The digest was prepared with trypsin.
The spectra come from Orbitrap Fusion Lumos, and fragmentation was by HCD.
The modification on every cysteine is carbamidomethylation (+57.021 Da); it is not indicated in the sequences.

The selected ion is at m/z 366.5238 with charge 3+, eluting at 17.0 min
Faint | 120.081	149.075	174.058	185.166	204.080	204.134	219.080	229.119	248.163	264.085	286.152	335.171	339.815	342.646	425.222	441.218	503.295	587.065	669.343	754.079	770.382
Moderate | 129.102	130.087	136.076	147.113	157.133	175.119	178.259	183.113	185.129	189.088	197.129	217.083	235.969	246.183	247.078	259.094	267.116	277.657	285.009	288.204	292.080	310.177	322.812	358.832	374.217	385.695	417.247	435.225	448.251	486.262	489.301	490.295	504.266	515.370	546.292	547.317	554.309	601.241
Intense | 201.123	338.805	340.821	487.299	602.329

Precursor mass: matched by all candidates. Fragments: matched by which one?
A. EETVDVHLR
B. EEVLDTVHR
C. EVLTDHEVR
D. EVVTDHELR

D; EVVTDHELR.

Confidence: confident, 99%
Peak labels: 175.119 -> y1 | 201.123 -> a2 | 229.119 -> b2 | 277.657 -> y4²⁺ | 288.204 -> y2 | 310.177 -> b3-H2O | 335.171 -> y5²⁺ | 385.695 -> y6²⁺ | 417.247 -> y3 | 435.225 -> y7²⁺ | 554.309 -> y4 | 770.382 -> y6